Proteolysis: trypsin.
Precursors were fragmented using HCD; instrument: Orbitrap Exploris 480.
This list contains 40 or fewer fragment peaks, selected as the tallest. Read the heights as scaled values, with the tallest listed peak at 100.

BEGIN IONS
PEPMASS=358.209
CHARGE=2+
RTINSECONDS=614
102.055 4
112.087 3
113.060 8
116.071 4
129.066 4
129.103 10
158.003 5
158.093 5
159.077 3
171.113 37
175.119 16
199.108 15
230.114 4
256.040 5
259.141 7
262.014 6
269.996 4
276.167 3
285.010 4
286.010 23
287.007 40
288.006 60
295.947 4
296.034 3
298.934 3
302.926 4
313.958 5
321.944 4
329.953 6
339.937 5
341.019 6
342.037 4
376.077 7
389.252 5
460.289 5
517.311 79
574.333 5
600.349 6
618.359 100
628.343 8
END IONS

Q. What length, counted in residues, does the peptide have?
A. 7 residues in total.

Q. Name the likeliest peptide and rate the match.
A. PTGAITR (prob. 0.99)

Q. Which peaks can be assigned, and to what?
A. 112.09 imm. R-NH3; 129.07 internal GA; 158.09 y_1-NH3+; 159.08 internal TG; 171.11 a_2+; 175.12 y_1+; 199.11 b_2+; 230.11 internal TGA; 259.14 y_2-NH3+; 276.17 y_2+; 389.25 y_3+; 460.29 y_4+; 517.31 y_5+; 600.35 y_6-H2O+; 618.36 y_6+

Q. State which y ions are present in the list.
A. y1, y2, y3, y4, y5 and y6.

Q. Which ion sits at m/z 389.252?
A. m/z 389.252 is assigned as y_3+, that is, the last 3 residues (ITR), charge 1+.

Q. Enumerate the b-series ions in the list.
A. b2.

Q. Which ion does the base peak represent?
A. Identity of m/z 618.359: y_6+ - the last 6 residues (TGAITR), charge 1+.